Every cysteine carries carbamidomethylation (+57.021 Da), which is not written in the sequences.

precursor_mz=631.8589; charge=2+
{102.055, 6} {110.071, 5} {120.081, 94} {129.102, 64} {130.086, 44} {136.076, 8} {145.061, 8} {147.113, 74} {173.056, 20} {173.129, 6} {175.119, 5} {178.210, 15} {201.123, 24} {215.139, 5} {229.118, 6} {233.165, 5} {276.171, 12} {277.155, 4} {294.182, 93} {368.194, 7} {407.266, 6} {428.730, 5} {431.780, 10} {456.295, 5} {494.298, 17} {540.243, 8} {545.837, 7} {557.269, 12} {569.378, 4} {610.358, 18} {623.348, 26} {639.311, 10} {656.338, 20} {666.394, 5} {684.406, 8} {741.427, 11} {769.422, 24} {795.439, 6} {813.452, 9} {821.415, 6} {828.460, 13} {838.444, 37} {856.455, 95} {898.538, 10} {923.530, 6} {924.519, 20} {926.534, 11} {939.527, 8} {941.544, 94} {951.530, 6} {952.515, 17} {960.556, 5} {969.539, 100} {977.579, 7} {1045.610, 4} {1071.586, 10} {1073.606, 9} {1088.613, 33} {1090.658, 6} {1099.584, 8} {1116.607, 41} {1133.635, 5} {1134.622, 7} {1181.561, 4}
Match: unidentified

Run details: In terms of species, the sample is from Borreliella burgdorferi. Experimental condition: run type: fraction series; strain: B31-5A4; extract: total proteome, high pH reversed-phase fractionation; fraction: fraction 8.